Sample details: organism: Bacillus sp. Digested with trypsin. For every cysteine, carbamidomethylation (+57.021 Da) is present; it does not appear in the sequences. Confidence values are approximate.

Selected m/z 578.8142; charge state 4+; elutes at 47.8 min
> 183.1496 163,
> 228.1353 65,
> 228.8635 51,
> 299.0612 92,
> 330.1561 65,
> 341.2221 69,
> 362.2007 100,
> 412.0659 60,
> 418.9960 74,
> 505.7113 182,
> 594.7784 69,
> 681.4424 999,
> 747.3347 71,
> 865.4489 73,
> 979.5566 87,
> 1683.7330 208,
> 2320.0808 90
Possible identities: {"YCHSHDIPIILNPAPARPLK": 0.60}
Annotation:
- 228.1353: internal-LN
- 341.2221: y6++
- 505.7113: b8++
- 681.4424: y6